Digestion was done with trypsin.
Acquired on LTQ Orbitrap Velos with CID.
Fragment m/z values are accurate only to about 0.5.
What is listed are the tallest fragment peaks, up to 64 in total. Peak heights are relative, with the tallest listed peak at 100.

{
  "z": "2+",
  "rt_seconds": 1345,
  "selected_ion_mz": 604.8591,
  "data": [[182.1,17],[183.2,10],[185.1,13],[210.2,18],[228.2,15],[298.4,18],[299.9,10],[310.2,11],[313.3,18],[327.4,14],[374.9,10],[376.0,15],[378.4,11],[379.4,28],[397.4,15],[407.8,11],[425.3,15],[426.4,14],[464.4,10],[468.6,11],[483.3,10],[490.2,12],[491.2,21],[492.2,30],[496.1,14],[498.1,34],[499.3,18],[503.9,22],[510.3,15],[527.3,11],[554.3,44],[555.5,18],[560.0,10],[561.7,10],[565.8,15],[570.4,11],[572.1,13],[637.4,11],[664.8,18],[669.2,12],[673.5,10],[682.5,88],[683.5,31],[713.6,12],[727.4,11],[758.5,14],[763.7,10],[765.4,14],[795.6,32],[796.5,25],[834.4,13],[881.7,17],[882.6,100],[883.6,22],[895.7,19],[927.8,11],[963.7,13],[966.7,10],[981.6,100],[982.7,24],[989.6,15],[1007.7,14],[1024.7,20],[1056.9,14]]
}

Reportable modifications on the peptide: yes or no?
Yes, it bears a heavy SILAC label on R10.

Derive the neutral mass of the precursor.
In daltons, 1207.704, from (m/z − 1.00728) × 2.

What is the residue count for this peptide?
Its length is 10 residues.

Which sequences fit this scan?
QVVSLQQQLR(+10)
Estimated confidence: 0.99

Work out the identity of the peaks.
y1 = 185.1, y2 = 298.4, y3 = 426.4, y4 = 554.3, y5 = 682.5, y6 = 795.6, y7 = 882.6, y8 = 981.6, b2 = 228.2, b3 = 327.4, b5 = 527.3, b9 = 1024.7, b2-H2O = 210.2, b3-NH3 = 310.2, b4-NH3 = 397.4, b6-H2O = 637.4, b7-H2O = 765.4, y4 isotope = 555.5, y5 isotope = 683.5, y7 isotope = 883.6, y8 isotope = 982.7

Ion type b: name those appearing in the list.
b2, b3, b5 and b9.